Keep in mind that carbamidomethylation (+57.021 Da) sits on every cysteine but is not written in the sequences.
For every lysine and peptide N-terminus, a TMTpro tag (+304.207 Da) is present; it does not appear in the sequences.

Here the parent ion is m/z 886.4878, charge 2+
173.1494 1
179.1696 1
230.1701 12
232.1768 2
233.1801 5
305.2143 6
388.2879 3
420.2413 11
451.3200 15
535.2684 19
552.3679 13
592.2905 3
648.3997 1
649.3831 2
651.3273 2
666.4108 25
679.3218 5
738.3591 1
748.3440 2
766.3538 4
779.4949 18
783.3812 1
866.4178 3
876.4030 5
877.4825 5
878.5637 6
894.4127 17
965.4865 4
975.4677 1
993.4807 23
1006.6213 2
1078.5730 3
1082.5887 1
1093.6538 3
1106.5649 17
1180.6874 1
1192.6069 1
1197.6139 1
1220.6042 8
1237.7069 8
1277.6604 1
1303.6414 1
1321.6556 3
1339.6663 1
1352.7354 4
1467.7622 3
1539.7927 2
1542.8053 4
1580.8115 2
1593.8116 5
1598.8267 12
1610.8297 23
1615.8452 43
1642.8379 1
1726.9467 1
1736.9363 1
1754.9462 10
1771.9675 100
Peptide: DDGSSQVINTK [0.99]
Monoisotopic mass: 1770.9609 Da
Matched intensity: 71%
Cleavages seen: 10 of 10
Source protein: Dihydrolipoyl dehydrogenase (DLD, A0A9F5JBR0)
Protein positions: 160-170
Labelled peaks:
451.3200	y1
552.3679	y2
666.4108	y3
779.4949	y4
878.5637	y5
1006.6213	y6
1093.6538	y7
1180.6874	y8
1237.7069	y9
1352.7354	y10
420.2413	b1
535.2684	b2
592.2905	b3
679.3218	b4
766.3538	b5
894.4127	b6
993.4807	b7
1106.5649	b8
1220.6042	b9
1321.6556	b10
648.3997	y3-H2O
649.3831	y3-NH3
748.3440	b5-H2O
876.4030	b6-H2O
975.4677	b7-H2O
1303.6414	b10-H2O
651.3273	a4
738.3591	a5
866.4178	a6
965.4865	a7
1078.5730	a8
1192.6069	a9
877.4825	p-H2O++
1771.9675	p
305.2143	tag ion

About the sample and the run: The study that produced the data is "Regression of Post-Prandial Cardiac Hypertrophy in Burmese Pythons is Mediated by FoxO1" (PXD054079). In terms of species, the sample is from Python bivittatus. Experimental condition: material: heart ventricle tissue; mixed: pooled feeding timepoints (TMT multiplex). Proteins were cut into peptides with trypsin. Acquisition instrument: Q Exactive HF-X. Fragment peaks have been charge-reduced to 1+ wherever their charge could be determined.